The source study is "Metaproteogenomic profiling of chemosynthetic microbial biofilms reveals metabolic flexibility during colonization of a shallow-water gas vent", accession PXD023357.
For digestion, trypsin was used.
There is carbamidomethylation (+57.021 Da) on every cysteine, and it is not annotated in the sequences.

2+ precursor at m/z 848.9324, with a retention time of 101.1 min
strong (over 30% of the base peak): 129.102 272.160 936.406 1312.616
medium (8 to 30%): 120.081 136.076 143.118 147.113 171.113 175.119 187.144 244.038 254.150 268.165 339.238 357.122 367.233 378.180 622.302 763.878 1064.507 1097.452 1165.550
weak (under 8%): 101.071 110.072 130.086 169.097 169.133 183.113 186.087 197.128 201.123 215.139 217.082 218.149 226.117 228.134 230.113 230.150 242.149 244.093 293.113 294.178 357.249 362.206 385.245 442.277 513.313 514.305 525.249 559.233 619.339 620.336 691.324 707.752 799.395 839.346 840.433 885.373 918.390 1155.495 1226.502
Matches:
1. VATIFTKPGCPFCAK, firm, 99%
Formula: C77H121N19O20S2; Error: +1.5 ppm; Precursor neutral mass: 1695.850 Da
Ions assigned:
  120.081 Imm-F
  129.102 y1-H2O
  130.086 y1-NH3
  143.118 a2
  147.113 y1
  171.113 b2
  187.144 internal TI-CO
  197.128 internal TI-H2O
  201.123 y2-NH3
  215.139 internal TI
  218.149 y2
  230.150 internal TK
  254.150 b3-H2O
  272.160 b3
  357.249 a4
  362.206 internal TIF
  367.233 b4-H2O
  378.180 y3
  385.245 b4
  514.305 b5-H2O
  525.249 y4
  559.233 internal PGCPF
  622.302 y5
  763.878 y13++
  799.395 y14++
  839.346 y7
  936.406 y8
  1064.507 y9
  1165.550 y10
  1312.616 y11